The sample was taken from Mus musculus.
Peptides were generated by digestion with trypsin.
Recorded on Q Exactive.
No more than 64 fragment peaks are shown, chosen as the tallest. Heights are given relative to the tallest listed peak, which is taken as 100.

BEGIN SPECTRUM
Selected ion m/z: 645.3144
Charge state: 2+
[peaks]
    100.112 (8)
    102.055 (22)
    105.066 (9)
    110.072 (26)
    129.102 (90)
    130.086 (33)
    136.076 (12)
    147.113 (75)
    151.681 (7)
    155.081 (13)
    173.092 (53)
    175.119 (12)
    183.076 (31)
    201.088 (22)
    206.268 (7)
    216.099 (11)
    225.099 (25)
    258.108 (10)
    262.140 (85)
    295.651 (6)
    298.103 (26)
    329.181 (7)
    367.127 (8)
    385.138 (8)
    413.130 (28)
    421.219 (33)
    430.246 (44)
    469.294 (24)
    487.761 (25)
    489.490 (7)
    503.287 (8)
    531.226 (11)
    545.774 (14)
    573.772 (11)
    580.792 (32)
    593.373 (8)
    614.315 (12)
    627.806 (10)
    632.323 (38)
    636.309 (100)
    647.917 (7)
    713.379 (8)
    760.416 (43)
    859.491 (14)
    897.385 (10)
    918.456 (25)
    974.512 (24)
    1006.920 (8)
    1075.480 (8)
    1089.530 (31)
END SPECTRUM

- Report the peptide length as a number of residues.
  Its length is 11 residues.

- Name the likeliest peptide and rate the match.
  EADDVKEQIDK
Chance of being right: 0.99

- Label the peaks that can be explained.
  102.06 → a1
129.10 → y1-H2O
130.09 → y1-NH3
147.11 → y1
173.09 → a2
183.08 → b2-H2O
201.09 → b2
258.11 → internal EQ
262.14 → y2
298.10 → b3-H2O
413.13 → b4-H2O
430.25 → y7++
487.76 → y8++
503.29 → y4
580.79 → y10++
614.32 → y5-H2O
632.32 → y5
636.31 → parent-H2O++
760.42 → y6
859.49 → y7
897.39 → b8-H2O
974.51 → y8
1089.53 → y9

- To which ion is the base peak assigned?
  Peak at m/z 636.309, assigned parent-H2O++: the whole peptide after loss of water.

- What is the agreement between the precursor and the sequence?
  Since the calculated m/z is 645.3146, the error works out to -0.3 ppm.

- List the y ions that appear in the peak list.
  y1, y2, y4, y5, y6, y7, y8, y9 and y10.